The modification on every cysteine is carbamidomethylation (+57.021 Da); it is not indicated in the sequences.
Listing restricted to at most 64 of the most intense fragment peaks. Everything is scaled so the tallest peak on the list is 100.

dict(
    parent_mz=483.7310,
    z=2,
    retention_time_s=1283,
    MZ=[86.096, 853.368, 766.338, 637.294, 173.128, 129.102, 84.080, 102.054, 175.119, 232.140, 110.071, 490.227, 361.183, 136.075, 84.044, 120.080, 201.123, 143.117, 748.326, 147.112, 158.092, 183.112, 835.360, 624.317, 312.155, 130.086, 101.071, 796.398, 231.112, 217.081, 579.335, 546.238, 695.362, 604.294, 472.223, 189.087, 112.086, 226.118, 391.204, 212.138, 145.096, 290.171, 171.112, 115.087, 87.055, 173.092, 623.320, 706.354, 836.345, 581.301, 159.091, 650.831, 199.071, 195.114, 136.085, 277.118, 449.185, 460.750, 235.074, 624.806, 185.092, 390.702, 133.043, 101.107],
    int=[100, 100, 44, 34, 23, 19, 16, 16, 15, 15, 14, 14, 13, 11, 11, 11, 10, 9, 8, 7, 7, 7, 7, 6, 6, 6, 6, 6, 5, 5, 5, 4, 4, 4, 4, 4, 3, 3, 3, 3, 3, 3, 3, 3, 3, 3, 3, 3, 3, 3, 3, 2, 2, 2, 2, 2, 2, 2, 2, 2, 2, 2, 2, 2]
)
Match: ISEFEEGR
Est. probability: 0.99
Molecular formula: C41H63N11O16
Monoisotopic mass: 965.4454 Da
Precursor error: +2.1 ppm
Share of listed intensity explained: 71%
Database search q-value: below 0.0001
Source protein: ABC transporter transmembrane region domain-containing protein (TGME49_209190, A0A125YYJ9)
Residues: 446-453
Order not fixed by the main ion series: none
Marked peaks: 84.044 [immonium E-H2O], 86.096 [immonium L/I], 102.054 [immonium E], 112.086 [immonium R-NH3], 120.080 [immonium F], 158.092 [y1-NH3], 173.128 [a2], 175.119 [y1], 183.112 [b2-H2O], 189.087 [internal SE-CO], 199.071 [internal SE-H2O], 201.123 [b2], 217.081 [internal SE], 232.140 [y2], 277.118 [internal EF], 312.155 [b3-H2O], 361.183 [y3], 490.227 [y4], 637.294 [y5], 748.326 [y6-H2O], 766.338 [y6], 835.360 [y7-H2O], 836.345 [y7-NH3], 853.368 [y7]

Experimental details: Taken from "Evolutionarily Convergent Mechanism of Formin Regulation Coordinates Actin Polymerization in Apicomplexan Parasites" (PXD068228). Sample: Toxoplasma gondii ME49. Sample details: strain: ME49; extract: in-gel tryptic digest. Protease used: trypsin. Acquisition was done on Orbitrap Eclipse.